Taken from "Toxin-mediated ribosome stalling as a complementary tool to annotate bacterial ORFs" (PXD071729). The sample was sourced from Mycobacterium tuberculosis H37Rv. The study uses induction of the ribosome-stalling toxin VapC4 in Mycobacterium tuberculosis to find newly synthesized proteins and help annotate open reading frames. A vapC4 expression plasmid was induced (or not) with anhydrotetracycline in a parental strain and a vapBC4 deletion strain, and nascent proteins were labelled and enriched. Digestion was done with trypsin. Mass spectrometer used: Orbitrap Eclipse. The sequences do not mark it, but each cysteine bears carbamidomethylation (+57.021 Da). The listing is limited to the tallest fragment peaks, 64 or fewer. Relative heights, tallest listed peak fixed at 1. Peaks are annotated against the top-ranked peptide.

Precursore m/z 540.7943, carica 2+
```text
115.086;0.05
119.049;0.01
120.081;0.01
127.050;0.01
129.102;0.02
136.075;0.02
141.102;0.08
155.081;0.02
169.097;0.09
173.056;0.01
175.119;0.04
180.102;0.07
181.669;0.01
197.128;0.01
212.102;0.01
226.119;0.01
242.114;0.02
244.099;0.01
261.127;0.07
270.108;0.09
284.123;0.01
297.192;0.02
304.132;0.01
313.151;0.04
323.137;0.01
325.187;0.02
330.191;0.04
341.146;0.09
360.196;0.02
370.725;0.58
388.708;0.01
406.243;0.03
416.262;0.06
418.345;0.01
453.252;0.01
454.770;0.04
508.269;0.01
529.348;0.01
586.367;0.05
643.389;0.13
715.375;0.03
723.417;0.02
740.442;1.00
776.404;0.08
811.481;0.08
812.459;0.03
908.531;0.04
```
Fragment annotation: 740.442 -> y8+, 370.725 -> y8++, 643.389 -> y7+, 270.108 -> b3+, 169.097 -> int PA, 341.146 -> b4+, 811.481 -> y9+, 141.102 -> int PA-CO, 416.262 -> y4+, 586.367 -> y6+, 908.531 -> y10+, 175.119 -> y1+, 313.151 -> a4+, 454.770 -> y10++, 406.243 -> y9++, 723.417 -> y8-NH3+, 325.187 -> int PGGI, 155.081 -> int PG, 242.114 -> a3+, 323.137 -> b4-H2O+, 529.348 -> y5+, 226.119 -> int APG, 212.102 -> int PGG, 284.123 -> int DPA, 173.056 -> b2+
Peptide: GDPAPGGIGAIR
Est. probability: 99%
PTMs: none
Mass error: +1.6 ppm
Backbone bonds with an ion: 8 of 11
Protein match: Conserved protein (Rv1919c, O53961)
Neutral mass: 1079.574 Da